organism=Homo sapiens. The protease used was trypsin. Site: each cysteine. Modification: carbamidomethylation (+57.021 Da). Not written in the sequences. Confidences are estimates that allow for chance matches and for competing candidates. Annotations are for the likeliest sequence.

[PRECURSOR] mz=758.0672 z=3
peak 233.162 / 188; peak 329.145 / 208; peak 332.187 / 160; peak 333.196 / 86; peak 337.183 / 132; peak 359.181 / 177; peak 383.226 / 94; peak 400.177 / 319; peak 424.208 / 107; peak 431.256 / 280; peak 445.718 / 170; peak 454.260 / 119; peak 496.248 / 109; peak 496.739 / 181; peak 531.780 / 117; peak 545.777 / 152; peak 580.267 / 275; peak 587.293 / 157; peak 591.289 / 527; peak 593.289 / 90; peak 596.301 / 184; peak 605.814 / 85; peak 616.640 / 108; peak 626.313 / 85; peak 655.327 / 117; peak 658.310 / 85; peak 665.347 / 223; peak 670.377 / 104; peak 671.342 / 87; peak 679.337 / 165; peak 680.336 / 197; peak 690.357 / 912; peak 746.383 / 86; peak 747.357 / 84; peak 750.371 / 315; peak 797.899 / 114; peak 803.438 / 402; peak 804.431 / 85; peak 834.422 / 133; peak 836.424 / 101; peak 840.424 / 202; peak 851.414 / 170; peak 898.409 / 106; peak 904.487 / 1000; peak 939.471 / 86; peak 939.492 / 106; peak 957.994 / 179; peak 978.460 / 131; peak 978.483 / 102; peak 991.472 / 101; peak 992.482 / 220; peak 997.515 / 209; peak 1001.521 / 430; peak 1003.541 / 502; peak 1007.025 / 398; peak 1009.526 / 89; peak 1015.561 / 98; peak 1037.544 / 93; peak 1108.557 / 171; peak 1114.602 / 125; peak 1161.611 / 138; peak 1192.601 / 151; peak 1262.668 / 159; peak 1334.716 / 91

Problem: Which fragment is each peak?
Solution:
332.187	y3 +ANK
431.256	y4 +V
591.289	y5 +C
690.357	y6 +V
803.438	y7 +I
904.487	y8 +T
1003.541	y9 +V
1161.611	y11 +GT
1262.668	y12 +T
957.994	y19++
840.424	b8
939.492	b9 +V
997.515	y20-H2O++
233.162	a2
337.183	internal-PPAA
580.267	internal-PPAADQ

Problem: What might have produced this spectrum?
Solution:
1. IFPPAADQVATGTVTIVCVANK, 0.99

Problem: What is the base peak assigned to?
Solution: m/z 904.487 is y8: the last 8 residues (TIVCVANK), charge 1+.

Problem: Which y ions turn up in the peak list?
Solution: y3, y4, y5, y6, y7, y8, y9, y11, y12 and y19.

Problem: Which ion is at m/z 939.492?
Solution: The peak at m/z 939.492 is the ion b9, which here means the first 9 residues (IFPPAADQV), charge 1+.

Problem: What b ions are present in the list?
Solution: b8 and b9.